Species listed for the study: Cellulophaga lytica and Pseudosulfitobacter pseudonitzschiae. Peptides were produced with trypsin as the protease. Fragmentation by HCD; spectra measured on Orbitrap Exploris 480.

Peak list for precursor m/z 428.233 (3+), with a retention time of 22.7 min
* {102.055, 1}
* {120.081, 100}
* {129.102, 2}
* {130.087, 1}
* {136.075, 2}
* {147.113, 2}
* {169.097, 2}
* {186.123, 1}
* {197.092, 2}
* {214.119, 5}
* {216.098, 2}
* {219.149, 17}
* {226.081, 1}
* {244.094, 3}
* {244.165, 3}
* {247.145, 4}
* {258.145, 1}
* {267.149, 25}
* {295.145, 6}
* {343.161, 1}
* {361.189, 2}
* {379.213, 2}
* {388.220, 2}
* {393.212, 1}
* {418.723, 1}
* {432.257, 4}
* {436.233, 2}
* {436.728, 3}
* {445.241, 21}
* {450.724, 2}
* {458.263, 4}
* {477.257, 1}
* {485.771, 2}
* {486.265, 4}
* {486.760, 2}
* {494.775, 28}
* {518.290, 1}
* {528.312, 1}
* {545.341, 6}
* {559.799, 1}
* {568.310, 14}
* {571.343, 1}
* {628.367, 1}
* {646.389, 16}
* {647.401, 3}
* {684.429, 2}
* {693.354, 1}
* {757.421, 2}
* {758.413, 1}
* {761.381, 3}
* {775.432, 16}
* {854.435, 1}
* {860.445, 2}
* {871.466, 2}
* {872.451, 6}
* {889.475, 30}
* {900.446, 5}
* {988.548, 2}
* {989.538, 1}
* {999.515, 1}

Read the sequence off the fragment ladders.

In neutral form, the 3+ precursor at m/z 428.233 has a mass of 1281.677 Da.

For the y series, read from the C-terminus and start from water plus a proton (19.018):
y1 147.113: +128.095 = K
y3 432.257: +285.144 = a gap that may be E + R, or V + W (this step gives no order)
y4 545.341: +113.084 = L/I
y5 646.389: +101.048 = T
y6 775.432: +129.043 = E
y7 889.475: +114.043 = N
y8 988.548: +99.073 = V
Remaining mass between the last y ion and MH+: 294.14 = perhaps F + F

Putting the steps together: [294.14 Da]VNETL[285.144 Da]K. This is not a full sequence. Mass does not tell L from I, so L stands for either.

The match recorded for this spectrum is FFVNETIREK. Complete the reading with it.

The gap of 294.14 is FF, calculated 294.137.
The gap of 285.144 is RE, calculated 285.144.
Peptide mass: 1281.672 Da (calculated).

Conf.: near certain
Assignments:
102.055 Imm-E
120.081 Imm-F
129.102 y1-H2O
130.087 y1-NH3
147.113 y1
186.123 int. VN-CO
214.119 int. VN
216.098 int. NE-CO
219.149 int. FV-CO
226.081 int. NE-H2O
244.094 int. NE
247.145 int. FV
258.145 y2-H2O
267.149 a2
295.145 b2
343.161 int. VNE
361.189 int. FVN
379.213 y6-H2O++
388.220 y6++
432.257 y3
436.233 y7-H2O++
436.728 y7-NH3++
445.241 y7++
485.771 y8-H2O++
486.265 y8-NH3++
494.775 y8++
528.312 y4-NH3
545.341 y4
559.799 y9-NH3++
568.310 y9++
646.389 y5
757.421 y6-H2O
775.432 y6
871.466 y7-H2O
872.451 y7-NH3
889.475 y7
988.548 y8